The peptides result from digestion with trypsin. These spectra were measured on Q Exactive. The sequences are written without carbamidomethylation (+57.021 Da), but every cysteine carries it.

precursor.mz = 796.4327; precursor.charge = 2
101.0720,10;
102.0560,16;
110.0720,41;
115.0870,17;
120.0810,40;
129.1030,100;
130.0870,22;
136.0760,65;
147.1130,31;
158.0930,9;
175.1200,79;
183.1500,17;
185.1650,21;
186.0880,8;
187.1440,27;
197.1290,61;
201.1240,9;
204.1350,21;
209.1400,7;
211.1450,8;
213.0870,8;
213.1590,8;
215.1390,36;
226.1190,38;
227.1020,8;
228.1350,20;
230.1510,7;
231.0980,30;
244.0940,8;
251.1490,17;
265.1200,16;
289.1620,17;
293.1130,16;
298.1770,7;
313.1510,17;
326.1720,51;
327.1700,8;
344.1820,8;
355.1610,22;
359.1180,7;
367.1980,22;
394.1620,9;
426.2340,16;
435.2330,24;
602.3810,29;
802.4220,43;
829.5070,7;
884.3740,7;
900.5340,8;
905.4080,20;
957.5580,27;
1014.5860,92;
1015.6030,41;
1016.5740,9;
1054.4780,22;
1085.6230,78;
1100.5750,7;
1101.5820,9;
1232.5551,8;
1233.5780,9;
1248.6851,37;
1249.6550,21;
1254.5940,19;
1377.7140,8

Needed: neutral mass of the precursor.
That works out to 1590.851 Da: (m/z − 1.00728) × 2.

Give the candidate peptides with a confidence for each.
{"LTEYAGGANIWLKR": "99%"}

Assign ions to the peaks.
Imm-E = 102.0560, Imm-Y = 136.0760, y(1)-NH3 = 158.0930, y(1) = 175.1200, AN internal = 186.0880, a(2) = 187.1440, b(2)-H2O = 197.1290, TE-H2O internal = 213.0870, b(2) = 215.1390, NI internal = 228.1350, TE internal = 231.0980, EY-CO internal = 265.1200, EY internal = 293.1130, b(3)-H2O = 326.1720, b(3) = 344.1820, TEY internal = 394.1620, y(4) = 602.3810, y(6) = 829.5070, y(7) = 900.5340, y(8) = 957.5580, y(9) = 1014.5860, y(10) = 1085.6230, y(11) = 1248.6851, y(12) = 1377.7140

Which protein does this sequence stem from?
Tryptophan synthase (trp-3, P13228), residues 369 to 382.

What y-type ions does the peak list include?
y1, y4, y6, y7, y8, y9, y10, y11 and y12.